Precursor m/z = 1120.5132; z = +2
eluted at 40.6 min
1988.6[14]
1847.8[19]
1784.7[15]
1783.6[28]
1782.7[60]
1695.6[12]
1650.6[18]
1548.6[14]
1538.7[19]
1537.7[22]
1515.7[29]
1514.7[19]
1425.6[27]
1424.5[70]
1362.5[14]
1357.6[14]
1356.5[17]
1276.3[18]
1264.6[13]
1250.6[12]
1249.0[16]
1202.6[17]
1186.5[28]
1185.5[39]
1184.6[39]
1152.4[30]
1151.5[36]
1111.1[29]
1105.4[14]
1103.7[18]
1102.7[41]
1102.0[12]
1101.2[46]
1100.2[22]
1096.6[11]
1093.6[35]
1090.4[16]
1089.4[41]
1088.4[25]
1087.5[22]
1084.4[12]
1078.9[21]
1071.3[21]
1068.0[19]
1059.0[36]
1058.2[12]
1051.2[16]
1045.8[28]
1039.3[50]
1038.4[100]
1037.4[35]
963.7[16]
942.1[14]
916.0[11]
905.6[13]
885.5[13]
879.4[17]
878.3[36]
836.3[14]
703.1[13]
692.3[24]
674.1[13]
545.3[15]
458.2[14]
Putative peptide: TEDDEILC(+57.02)IIC(+57.02)GEFSPVDK [99%]
Mods: carbamidomethylation on C8 and carbamidomethylation on C11; Chemical formula: C95H150N22O36S2; Calculated mass: 2239.0025 Da; Precursor error: +4.2 ppm; Intensity explained: 46%; Backbone bonds with an ion: 9 of 18; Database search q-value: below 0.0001; Neutral mass: 2239.012 Da
Fragment ions: 458.2 y(4), 545.3 y(5), 692.3 y(6), 703.1 b(6), 878.3 y(8), 879.4 y(8) M+1, 1038.4 y(9), 1039.3 y(9) M+1, 1071.3 b(9)-H2O, 1089.4 b(9), 1090.4 b(9) M+1, 1151.5 y(10), 1152.4 y(10) M+1, 1202.6 b(10), 1264.6 y(11), 1362.5 b(11), 1424.5 y(12), 1425.6 y(12) M+1, 1537.7 y(13), 1538.7 y(13) M+1, 1548.6 b(13), 1695.6 b(14), 1782.7 b(15), 1783.6 b(15) M+1

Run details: The sample was prepared from Eubacterium limosum. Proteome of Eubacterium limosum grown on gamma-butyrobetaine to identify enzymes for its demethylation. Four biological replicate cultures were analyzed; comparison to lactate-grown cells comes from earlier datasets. The sample: strain: ATCC 8486; genome: CP019962.1; material: cells; treatment: gamma-butyrobetaine as growth substrate; dose: 50 mM; medium: defined anaerobic low salt medium. Digestion was done with trypsin. The instrument in this experiment was Orbitrap Fusion. Fragment tolerance: 0.5 m/z.